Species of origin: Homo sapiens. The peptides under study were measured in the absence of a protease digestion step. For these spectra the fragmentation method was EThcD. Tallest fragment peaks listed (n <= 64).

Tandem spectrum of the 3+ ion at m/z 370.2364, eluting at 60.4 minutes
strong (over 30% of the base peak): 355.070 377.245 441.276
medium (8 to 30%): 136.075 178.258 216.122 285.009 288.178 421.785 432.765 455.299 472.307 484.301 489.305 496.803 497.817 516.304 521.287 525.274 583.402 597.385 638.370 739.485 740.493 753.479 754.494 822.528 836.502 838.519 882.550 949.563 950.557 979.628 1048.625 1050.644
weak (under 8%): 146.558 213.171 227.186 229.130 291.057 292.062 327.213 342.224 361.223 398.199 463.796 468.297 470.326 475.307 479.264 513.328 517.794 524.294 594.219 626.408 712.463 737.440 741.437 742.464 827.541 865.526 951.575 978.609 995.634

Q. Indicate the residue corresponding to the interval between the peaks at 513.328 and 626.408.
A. gap=113.080; residue=leucine or isoleucine (L/I); residue mass=113.084

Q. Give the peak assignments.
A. {"y6": 739.485, "z4": 513.328, "z5": 626.408, "z7": 822.528, "b7²⁺": 432.765, "b8²⁺": 489.305, "c2": 288.178, "c4": 484.301, "c5": 597.385, "c6": 753.479, "c6²⁺": 377.245, "c7²⁺": 441.276, "c8²⁺": 497.817, "a3": 342.224}

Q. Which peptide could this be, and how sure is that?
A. NRVPLRQLL
Confidence: 99%
Alternatives: n/a

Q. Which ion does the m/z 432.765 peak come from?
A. m/z 432.765, ion b7²⁺, the first 7 residues (NRVPLRQ), charge 2+.

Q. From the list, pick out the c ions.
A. c2, c4, c5, c6, c7 and c8.